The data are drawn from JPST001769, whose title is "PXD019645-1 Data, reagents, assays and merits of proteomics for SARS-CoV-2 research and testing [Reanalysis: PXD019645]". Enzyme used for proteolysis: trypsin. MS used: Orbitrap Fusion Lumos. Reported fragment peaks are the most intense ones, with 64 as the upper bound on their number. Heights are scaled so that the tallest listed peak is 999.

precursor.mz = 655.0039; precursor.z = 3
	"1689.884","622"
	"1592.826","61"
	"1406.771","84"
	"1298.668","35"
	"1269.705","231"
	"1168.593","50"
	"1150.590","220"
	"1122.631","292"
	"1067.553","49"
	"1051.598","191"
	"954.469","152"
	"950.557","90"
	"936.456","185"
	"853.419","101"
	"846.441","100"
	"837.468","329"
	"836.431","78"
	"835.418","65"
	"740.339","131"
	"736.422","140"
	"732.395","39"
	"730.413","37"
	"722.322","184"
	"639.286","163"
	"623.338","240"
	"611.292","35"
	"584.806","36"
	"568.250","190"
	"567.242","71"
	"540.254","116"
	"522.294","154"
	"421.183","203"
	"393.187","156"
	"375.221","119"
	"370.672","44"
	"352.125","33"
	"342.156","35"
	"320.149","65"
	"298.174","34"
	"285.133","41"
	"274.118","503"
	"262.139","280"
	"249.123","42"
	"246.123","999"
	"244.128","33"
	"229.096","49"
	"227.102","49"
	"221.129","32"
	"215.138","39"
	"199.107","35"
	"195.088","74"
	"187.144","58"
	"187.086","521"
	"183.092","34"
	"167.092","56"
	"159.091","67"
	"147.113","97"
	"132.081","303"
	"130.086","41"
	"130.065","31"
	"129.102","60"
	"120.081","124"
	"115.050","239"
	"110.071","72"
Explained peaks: 147.11 = y1 +K; 262.14 = y2 +D; 375.22 = y3 +I; 522.29 = y4 +F; 623.34 = y5 +T; 736.42 = y6 +L; 837.47 = y7 +T; 950.56 = y8 +I; 1051.60 = y9 +T; 1122.63 = y10 +A; 1269.71 = y11 +F; 1406.77 = y12 +H; 732.40 = y13^2 +G; 1592.83 = y14 +E; 1689.88 = y15 +P; 274.12 = b2 +SW; 421.18 = b7^2; 129.10 = y1-H2O; 130.09 = y1-NH3; 244.13 = y2-H2O; 836.43 = y15-H2O^2; 246.12 = a2; 167.09 = internal-GH-CO; 187.14 = internal-TI-CO; 195.09 = internal-GH; 199.11 = internal-PE-CO; 215.14 = internal-TI; 221.13 = internal-TF-CO; 227.10 = internal-PE; 249.12 = internal-TF; 285.13 = internal-HF; 342.16 = internal-GHF; 568.25 = internal-PEGHF; 639.29 = internal-PEGHFA; 110.07 = Imm-H; 120.08 = Imm-F; 159.09 = Imm-W
What it could be:
* SWPEGHFATITLTFIDK - 99%
Formula: C93H135N21O26 | Monoisotopic mass: 1961.9887 Da | Precursor mass error: +0.6 ppm | Bond coverage: 15 of 16 | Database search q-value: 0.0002 | Order not fixed by the main ion series: S1-W2